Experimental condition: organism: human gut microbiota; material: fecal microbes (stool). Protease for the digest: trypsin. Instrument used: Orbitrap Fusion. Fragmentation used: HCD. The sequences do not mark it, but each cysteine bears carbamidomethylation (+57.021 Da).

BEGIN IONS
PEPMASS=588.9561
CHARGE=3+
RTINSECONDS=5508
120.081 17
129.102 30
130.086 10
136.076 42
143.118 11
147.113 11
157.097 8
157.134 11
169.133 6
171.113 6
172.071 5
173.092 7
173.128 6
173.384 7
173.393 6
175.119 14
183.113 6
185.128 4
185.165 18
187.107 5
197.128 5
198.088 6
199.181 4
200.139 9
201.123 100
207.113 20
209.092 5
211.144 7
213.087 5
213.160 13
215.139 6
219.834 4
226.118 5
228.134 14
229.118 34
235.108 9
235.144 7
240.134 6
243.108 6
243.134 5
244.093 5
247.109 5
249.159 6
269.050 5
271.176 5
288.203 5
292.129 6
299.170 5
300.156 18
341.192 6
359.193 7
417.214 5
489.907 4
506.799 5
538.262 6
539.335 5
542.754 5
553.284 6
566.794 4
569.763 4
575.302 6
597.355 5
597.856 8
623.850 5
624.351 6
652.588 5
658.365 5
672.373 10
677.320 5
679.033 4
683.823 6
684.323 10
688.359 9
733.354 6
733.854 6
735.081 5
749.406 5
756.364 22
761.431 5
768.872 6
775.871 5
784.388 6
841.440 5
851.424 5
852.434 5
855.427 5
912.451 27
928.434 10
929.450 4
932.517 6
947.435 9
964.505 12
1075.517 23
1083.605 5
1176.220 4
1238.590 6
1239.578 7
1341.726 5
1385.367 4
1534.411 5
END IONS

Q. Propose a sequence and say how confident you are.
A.
#1 DIAVGAYYGVSQAEGHK, probability 0.99

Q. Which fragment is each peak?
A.
y1	147.113
y3	341.192
y7	756.364
y8	855.427
y9	912.451
y10	1075.517
y10^2+	538.262
y11	1238.590
y13^2+	683.823
y14^2+	733.354
y15^2+	768.872
b2	229.118
b3	300.156
y1-H2O	129.102
y1-NH3	130.086
a2	201.123
int. AVG	228.134
int. GAY	292.129
int. AVGA	299.170
immonium Y	136.076
y14^2+ isotope	733.854